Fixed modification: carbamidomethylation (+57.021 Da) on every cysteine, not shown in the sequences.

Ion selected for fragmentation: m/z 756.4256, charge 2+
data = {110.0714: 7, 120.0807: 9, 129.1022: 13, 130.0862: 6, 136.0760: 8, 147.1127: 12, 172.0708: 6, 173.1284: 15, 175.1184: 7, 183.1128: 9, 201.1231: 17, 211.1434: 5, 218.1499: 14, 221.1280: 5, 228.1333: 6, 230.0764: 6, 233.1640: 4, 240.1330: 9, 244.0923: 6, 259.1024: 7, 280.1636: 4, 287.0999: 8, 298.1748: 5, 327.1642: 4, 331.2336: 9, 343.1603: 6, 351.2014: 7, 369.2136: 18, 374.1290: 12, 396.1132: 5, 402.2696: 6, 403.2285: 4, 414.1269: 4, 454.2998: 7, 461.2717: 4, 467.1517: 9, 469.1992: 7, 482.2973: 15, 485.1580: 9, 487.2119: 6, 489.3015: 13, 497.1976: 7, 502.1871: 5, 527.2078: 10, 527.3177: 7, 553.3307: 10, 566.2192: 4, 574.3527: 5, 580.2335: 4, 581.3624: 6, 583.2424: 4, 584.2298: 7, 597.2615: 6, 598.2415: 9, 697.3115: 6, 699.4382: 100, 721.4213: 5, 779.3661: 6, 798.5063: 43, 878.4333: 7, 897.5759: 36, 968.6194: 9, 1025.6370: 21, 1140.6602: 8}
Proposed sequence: LSGNDGAVVPLSAIAK
P(correct): 0.99
Chemical formula: C66H114N18O22
Mass error: +0.8 ppm
Bond coverage: 12 of 15
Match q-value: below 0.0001
Precursor neutral mass: 1510.837 Da
Order taken from the database: L1-S2, G3-N4, P10-L11
Interpreted peaks: {"129.1022": "y_1-H2O", "130.0862": "y_1-NH3", "147.1127": "y_1", "172.0708": "int. GN", "173.1284": "a_2", "183.1128": "b_2-H2O", "201.1231": "b_2", "211.1434": "int. PL", "218.1499": "y_2", "228.1333": "int. GAV", "230.0764": "int. ND", "240.1330": "b_3-H2O", "244.0923": "int. DGA", "259.1024": "int. SGN", "280.1636": "int. PLS-H2O", "287.0999": "int. GND", "298.1748": "int. PLS", "331.2336": "y_3", "343.1603": "int. DGAV", "369.2136": "int. PLSA", "374.1290": "int. SGND", "402.2696": "y_4", "469.1992": "b_5-H2O", "482.2973": "int. PLSAI", "487.2119": "b_5", "489.3015": "y_5", "527.2078": "b_6-NH3", "553.3307": "int. PLSAIA", "597.2615": "b_7-H2O", "598.2415": "b_7-NH3", "697.3115": "b_8-NH3", "699.4382": "y_7", "798.5063": "y_8", "897.5759": "y_9", "968.6194": "y_10", "1025.6370": "y_11", "1140.6602": "y_12"}

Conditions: Protein digestion was performed with trypsin. Precursors were fragmented using HCD; instrument: Q Exactive.